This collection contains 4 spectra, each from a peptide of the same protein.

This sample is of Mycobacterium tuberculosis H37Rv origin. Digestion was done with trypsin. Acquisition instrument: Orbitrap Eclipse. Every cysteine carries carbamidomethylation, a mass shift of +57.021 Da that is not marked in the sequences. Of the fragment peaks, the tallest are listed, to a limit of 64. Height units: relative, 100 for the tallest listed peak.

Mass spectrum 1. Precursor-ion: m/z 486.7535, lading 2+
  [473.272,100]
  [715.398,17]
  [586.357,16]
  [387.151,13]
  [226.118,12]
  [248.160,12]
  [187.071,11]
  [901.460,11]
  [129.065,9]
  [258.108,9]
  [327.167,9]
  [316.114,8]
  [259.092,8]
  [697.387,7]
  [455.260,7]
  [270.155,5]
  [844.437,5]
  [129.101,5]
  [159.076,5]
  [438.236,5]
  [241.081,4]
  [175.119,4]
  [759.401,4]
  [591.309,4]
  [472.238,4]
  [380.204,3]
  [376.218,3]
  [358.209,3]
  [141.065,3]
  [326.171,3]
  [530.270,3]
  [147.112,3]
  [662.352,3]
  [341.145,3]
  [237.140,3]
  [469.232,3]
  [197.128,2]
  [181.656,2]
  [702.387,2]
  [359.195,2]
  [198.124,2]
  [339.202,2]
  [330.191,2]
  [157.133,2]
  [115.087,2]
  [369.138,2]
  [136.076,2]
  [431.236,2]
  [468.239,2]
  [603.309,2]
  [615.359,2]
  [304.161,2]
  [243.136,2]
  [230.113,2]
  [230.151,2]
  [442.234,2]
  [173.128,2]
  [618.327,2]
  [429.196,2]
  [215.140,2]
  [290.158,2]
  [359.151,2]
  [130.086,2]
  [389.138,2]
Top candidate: AGEEIPQTK
Probability: 99%
Marked peaks: 147.11 y1 +K | 248.16 y2 +T | 376.22 y3 +Q | 473.27 y4 +P | 237.14 y4^2+ | 586.36 y5 +I | 715.40 y6 +E | 844.44 y7 +E | 901.46 y8 +G | 129.07 b2 +AG | 258.11 b3 +E | 387.15 b4 +E | 129.10 y1-H2O | 130.09 y1-NH3 | 230.15 y2-H2O | 358.21 y3-H2O | 359.20 y3-NH3 | 455.26 y4-H2O | 697.39 y6-H2O | 442.23 y8-H2O^2+ | 369.14 b4-H2O | 230.11 a3 | 159.08 int(GE-CO) | 187.07 int(GE) | 198.12 int(PQ-CO) | 226.12 int(PQ) | 241.08 int(EE-H2O) | 259.09 int(EE) | 316.11 int(GEE) | 327.17 int(PQT) | 339.20 int(IPQ) | 429.20 int(GEEI) | 469.23 int(EEIP)

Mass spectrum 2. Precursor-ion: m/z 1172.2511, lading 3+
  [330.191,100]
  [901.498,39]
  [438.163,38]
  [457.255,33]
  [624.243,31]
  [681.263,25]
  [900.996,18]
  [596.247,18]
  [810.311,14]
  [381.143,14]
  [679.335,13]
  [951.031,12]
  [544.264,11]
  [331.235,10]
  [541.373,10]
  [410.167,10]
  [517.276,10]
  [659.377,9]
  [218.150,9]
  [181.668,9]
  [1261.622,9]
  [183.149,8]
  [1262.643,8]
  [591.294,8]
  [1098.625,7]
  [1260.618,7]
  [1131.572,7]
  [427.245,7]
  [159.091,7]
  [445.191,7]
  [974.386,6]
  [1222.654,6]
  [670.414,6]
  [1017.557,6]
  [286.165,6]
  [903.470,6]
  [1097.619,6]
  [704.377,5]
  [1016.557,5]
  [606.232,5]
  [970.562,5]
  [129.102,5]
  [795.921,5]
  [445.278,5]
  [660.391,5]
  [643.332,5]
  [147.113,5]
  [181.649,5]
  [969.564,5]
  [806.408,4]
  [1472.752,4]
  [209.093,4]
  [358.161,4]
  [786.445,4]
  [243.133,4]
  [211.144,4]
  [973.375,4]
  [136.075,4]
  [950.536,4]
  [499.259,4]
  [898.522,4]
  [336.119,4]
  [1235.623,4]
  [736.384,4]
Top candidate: [-17.0265]-QPDGGWGEYVSDLEVVPIGGEHIQAIDEPIIAK
Probability: 99%
Marked peaks: 147.11 y1 +K | 218.15 y2 +A | 331.24 y3 +I | 541.37 y5 +PI | 670.41 y6 +E | 898.52 y8 +ID | 969.56 y9 +A | 1097.62 y10 +Q | 795.92 y15^2+ | 901.00 y17^2+ +PI | 950.54 y18^2+ +V | 209.09 b2 +[-17.0265]-QP | 381.14 b4 +DG | 438.16 b5 +G | 624.24 b6 +W | 681.26 b7 +G | 810.31 b8 +E | 973.38 b9 +Y | 129.10 y1-H2O | 606.23 b6-H2O | 410.17 a5 | 596.25 a6 | 358.16 int(DLE) | 445.19 int(SDLE) | 136.08 immonium Y | 159.09 immonium W | 901.50 y17^2+ 13C | 970.56 y9 13C | 1098.63 y10 13C

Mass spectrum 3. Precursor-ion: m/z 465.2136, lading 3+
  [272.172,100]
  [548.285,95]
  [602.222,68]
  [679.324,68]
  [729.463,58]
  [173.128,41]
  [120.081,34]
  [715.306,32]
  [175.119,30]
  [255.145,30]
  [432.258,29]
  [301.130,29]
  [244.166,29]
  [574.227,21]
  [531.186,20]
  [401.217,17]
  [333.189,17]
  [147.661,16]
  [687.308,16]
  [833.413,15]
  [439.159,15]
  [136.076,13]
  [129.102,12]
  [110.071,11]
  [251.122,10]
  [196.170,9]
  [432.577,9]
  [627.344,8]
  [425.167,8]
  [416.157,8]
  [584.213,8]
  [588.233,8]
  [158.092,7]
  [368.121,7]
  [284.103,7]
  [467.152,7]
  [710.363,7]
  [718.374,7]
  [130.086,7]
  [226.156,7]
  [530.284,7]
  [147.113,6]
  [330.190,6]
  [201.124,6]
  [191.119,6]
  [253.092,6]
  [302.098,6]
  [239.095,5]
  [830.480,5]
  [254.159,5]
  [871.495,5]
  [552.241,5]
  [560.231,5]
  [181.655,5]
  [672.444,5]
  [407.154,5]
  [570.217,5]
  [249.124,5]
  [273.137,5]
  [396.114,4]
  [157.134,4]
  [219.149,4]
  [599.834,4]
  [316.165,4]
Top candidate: YHDDAIMFEPR
Probability: 99%
Marked peaks: 175.12 y1 +R | 272.17 y2 +P | 401.22 y3 +E | 548.29 y4 +F | 679.32 y5 +M | 301.13 b2 +YH | 416.16 b3 +D | 531.19 b4 +D | 602.22 b5 +A | 715.31 b6 +I | 158.09 y1-NH3 | 255.15 y2-NH3 | 584.21 b5-H2O | 273.14 a2 | 574.23 a5 | 687.31 a6 | 253.09 int(HD) | 302.10 int(DDA) | 368.12 int(HDD) | 439.16 int(HDDA) | 110.07 immonium H | 120.08 immonium F | 136.08 immonium Y

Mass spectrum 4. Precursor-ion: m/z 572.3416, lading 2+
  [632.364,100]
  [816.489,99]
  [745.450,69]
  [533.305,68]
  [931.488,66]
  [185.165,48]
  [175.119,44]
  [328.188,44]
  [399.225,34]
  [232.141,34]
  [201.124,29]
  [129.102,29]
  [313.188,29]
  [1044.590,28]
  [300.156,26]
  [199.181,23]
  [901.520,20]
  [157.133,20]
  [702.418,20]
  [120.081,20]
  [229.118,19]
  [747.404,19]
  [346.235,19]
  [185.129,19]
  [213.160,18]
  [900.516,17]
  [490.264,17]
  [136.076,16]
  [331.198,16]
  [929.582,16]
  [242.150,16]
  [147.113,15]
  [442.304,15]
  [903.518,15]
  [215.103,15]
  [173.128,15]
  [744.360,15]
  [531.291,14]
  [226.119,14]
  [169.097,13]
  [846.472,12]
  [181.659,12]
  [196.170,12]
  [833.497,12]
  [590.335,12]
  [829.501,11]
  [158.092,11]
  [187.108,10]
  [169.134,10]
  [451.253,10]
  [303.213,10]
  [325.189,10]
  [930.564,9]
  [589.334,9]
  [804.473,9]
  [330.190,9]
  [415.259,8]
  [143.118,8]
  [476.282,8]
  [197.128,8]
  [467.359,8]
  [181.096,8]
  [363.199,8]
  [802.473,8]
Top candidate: VDIAIVGLSTR
Probability: 99%
Marked peaks: 175.12 y1 +R | 363.20 y3 +ST | 476.28 y4 +L | 533.31 y5 +G | 632.36 y6 +V | 745.45 y7 +I | 816.49 y8 +A | 929.58 y9 +I | 1044.59 y10 +D | 215.10 b2 +VD | 328.19 b3 +I | 399.23 b4 +A | 158.09 y1-NH3 | 187.11 a2 | 300.16 int(DIA)

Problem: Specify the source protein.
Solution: Polyketide synthase Pks13 (pks13, I6X8D2).